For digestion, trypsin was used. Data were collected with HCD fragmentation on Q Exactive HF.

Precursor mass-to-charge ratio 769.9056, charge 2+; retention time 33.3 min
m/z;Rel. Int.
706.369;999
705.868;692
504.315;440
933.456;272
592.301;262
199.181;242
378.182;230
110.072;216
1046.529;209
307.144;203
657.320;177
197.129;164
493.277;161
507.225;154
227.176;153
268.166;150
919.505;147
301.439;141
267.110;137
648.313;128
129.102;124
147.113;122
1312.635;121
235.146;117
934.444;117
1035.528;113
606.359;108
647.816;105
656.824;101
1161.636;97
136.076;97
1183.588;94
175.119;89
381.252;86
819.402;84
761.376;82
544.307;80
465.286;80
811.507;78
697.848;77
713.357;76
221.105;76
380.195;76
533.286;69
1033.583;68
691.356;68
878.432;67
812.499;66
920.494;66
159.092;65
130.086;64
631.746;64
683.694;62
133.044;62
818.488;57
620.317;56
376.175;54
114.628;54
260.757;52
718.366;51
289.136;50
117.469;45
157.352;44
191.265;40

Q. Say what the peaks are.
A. 110.07: Imm-H, 129.10: y1-H2O, 130.09: y1-NH3, 133.04: Imm-C(cam), 147.11: y1, 199.18: a2, 227.18: b2, 267.11: internal EH, 289.14: y2-H2O, 307.14: y2, 378.18: y3, 380.20: internal IEH, 465.29: a4, 493.28: b4, 507.23: y4, 592.30: y10²⁺, 606.36: b5, 620.32: y5, 647.82: y11-H2O²⁺, 648.31: y11-NH3²⁺, 656.82: y11²⁺, 691.36: y6, 713.36: y12²⁺, 761.38: precursor-NH3²⁺, 819.40: y7, 919.51: b8, 933.46: y8, 1046.53: y9, 1161.64: b10, 1183.59: y10, 1312.64: y11

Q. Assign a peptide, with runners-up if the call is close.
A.
  IIEHLNQALEAC[Carbamidomethyl]K (confidence 0.99)

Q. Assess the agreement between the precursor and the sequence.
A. m/z (calc) = 769.9034; error = +2.8 ppm.

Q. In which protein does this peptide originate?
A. 1-phosphatidylinositol phosphodiesterase (LOC100000275, A0A8M9NZW1), residues 206 to 218.